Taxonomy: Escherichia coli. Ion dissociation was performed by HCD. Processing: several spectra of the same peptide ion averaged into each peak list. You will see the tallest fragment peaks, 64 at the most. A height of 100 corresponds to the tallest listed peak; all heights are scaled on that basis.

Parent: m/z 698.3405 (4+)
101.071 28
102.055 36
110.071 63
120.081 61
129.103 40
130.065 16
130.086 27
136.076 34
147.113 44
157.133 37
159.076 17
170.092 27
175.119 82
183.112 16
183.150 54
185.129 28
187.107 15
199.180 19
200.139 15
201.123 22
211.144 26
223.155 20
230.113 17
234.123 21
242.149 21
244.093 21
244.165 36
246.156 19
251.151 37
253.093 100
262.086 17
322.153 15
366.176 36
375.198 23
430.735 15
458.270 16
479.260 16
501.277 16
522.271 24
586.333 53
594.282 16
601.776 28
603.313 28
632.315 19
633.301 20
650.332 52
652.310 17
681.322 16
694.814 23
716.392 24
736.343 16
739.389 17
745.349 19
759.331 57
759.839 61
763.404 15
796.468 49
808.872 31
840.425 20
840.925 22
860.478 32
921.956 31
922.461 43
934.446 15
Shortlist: {"DHLLDELDHN[+0.9840]WEVLAEPIQTVM[+15.9949]R": 0.99}
Explained intensity: 40%
Bond coverage: 12 of 22
Source protein: Adenylosuccinate lyase (purB, P0AB89)
Organism: Escherichia coli
Residues the ladder does not order: D1-H2, E6-L7, D8-E12, V13-E16, T20-V21
Identified fragments: 253.093 = b2; 175.119 = y1; 110.071 = H immonium; 759.839 = b12++; 586.333 = y5-CH4SO; 650.332 = y5; 796.468 = y7-CH4SO; 366.176 = b3; 102.055 = E immonium; 860.478 = y7; 101.071 = Q immonium; 522.271 = y4; 633.301 = y5-NH3; 632.315 = y5-H2O; 652.310 = y16+++; 458.270 = y4-CH4SO; 479.260 = b4; 594.282 = b5; 763.404 = y6; 322.153 = y2; 430.735 = y7++